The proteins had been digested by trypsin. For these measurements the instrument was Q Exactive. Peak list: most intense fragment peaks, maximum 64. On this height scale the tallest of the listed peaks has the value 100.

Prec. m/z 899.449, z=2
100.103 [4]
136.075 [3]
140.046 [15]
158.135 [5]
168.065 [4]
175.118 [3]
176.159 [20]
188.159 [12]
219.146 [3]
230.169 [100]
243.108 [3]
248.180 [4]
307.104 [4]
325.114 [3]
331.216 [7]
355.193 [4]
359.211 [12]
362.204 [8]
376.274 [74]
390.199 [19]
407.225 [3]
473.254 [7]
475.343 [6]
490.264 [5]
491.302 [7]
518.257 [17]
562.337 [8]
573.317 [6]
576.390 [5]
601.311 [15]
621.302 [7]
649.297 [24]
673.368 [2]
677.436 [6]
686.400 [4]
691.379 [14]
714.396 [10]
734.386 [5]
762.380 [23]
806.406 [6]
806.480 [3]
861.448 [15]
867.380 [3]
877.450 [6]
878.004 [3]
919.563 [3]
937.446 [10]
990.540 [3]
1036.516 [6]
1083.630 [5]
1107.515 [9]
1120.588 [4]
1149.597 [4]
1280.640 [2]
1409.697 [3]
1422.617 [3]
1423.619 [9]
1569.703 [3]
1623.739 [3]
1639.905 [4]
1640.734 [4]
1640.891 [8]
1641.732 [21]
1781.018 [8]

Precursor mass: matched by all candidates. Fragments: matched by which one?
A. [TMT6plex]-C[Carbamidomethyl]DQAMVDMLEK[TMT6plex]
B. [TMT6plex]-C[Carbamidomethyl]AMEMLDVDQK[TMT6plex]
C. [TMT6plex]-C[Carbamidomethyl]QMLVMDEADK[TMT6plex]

Option: C; peptide: [TMT6plex]-C[Carbamidomethyl]QMLVMDEADK[TMT6plex].

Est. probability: 0.99
Labelled peaks:
ion	m/z
intact tag	230.169
a1	362.204
y1	376.274
b1	390.199
a2	490.264
y2	491.302
b2	518.257
y3	562.337
a3	621.302
b3	649.297
y4-H2O	673.368
y4	691.379
a4	734.386
b4	762.380
y5	806.406
b5	861.448
y6	937.446
y7	1036.516
b7	1107.515
y8	1149.597
y9	1280.640
b10	1422.617